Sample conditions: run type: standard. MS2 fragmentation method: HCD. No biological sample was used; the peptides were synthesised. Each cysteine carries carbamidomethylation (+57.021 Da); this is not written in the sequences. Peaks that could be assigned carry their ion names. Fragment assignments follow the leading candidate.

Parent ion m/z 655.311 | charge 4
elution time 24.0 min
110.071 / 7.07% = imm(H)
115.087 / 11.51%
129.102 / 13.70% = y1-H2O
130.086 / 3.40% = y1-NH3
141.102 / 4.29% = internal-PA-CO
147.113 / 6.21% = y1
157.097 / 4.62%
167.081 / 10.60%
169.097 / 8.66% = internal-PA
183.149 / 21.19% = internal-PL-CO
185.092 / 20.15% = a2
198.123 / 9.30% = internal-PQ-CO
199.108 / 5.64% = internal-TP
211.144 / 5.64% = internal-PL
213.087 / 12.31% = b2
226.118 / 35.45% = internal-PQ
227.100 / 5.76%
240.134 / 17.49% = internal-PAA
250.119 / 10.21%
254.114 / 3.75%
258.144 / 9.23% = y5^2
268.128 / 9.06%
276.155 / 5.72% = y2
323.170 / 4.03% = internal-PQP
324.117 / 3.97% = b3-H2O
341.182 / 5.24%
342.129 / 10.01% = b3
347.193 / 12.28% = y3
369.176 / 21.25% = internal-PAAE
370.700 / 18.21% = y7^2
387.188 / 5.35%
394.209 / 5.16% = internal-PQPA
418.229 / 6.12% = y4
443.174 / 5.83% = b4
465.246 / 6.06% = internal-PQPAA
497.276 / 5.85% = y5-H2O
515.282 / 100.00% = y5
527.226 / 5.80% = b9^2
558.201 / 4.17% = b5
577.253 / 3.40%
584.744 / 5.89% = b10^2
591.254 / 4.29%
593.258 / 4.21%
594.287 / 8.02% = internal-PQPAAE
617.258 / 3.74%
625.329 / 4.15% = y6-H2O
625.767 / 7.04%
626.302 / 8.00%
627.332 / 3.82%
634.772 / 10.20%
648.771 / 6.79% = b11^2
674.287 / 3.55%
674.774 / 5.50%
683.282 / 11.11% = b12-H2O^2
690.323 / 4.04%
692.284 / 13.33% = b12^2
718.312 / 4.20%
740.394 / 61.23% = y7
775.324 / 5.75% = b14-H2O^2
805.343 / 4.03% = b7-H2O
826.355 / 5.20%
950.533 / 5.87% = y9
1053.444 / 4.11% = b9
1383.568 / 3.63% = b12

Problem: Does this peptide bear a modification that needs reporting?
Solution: No.

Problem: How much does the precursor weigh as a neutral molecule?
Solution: 2617.215 Da = 4 × (m/z − 1.00728).

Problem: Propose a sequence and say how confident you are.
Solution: DPETDKHTEDQSPSTPLPQPAAEK
P(correct): 0.99
Next best: none